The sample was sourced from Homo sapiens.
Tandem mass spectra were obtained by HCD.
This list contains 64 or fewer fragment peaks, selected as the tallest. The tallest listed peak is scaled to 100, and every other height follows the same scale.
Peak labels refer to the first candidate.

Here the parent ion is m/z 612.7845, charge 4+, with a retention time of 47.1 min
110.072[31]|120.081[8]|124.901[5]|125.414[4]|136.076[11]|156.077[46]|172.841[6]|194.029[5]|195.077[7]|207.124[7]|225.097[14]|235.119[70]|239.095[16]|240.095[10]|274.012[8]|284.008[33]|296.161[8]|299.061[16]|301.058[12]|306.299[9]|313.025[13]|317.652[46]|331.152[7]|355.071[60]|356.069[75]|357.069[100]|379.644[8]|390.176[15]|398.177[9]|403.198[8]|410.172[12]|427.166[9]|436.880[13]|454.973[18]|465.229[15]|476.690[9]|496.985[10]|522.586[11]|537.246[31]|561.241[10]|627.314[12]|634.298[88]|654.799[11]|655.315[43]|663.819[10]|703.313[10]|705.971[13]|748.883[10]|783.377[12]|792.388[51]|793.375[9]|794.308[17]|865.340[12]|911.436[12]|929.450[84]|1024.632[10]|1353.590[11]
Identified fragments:
y1 +H: 156.077
y3 +SF: 390.176
y4 +F: 537.246
y5 +P: 634.298
y5 2+: 317.652
y8 +PPT: 929.450
y8 2+: 465.229
y11 2+ +PHY: 663.819
y14 2+ +SGL: 792.388
b8: 794.308
b9 +A: 865.340
b10 2+ +S: 476.690
y8-H2O: 911.436
y14-H2O 2+: 783.377
b2-NH3: 195.077
b3-H2O: 331.152
internal PH-CO: 207.124
internal HS: 225.097
internal PH: 235.119
internal PPT: 296.161
internal PPTPFS: 627.314
immonium H: 110.072
immonium F: 120.081
immonium Y: 136.076
Candidate: NPHSEGN[Deamidated]GASGLPHYPPTPFSFH, probability 80%; else N[Deamidated]PHSEGNGASGLPHYPPTPFSFH, probability 10%
The peaks do not settle the modification site.
Taxon: Homo sapiens
Precursor neutral mass: 2447.109 Da